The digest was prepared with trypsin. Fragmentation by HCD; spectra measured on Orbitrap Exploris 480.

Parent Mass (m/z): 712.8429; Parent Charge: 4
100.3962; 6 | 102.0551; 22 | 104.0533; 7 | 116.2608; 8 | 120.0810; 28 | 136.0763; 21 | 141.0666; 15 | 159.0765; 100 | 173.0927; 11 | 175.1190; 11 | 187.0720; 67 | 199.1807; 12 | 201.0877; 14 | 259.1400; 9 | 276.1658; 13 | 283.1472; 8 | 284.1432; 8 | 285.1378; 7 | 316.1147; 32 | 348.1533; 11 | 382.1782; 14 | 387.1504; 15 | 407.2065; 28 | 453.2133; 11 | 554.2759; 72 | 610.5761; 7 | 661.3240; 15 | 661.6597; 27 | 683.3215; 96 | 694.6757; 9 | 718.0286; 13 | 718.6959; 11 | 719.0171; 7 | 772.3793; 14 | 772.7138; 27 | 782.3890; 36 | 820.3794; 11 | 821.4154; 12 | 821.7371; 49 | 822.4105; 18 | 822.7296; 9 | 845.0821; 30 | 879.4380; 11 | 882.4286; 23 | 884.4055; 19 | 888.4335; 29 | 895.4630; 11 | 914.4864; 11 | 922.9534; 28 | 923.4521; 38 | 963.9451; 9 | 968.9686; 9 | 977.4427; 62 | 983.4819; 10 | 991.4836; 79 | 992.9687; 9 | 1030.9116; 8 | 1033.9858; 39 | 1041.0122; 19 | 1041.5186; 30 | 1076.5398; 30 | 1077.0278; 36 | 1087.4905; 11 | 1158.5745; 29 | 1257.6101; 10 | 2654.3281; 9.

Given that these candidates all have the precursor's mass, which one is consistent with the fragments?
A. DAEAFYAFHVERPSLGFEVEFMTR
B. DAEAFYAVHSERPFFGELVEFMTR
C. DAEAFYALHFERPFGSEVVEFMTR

(B)
Counting the matched b and y ions gives 16 for A, 23 for B and 16 for C.

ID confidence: 99%
Fragment matches: {"immonium E": 102.0551, "immonium M": 104.0533, "immonium F": 120.0810, "immonium Y": 136.0763, "a2": 159.0765, "internal AE-28": 173.0927, "y1": 175.1190, "b2": 187.0720, "internal AE": 201.0877, "y2-17": 259.1400, "y2": 276.1658, "b3": 316.1147, "internal EAF": 348.1533, "internal AFY": 382.1782, "b4": 387.1504, "y3": 407.2065, "internal AFYA": 453.2133, "y4": 554.2759, "y16(3+)": 661.3240, "y16(3+)+i": 661.6597, "y5": 683.3215, "y18(3+)": 718.0286, "y19(3+)": 772.3793, "y19(3+)+i": 772.7138, "y6": 782.3890, "y20(3+)": 821.4154, "y21(3+)": 845.0821, "y14(2+)": 879.4380, "b15(2+)": 884.4055, "y7": 895.4630, "y15(2+)": 922.9534, "y15(2+)+i": 923.4521, "b17(2+)": 977.4427, "y16(2+)": 991.4836, "b18(2+)": 1033.9858, "y17(2+)": 1041.0122, "y17(2+)+i": 1041.5186, "y18(2+)": 1076.5398}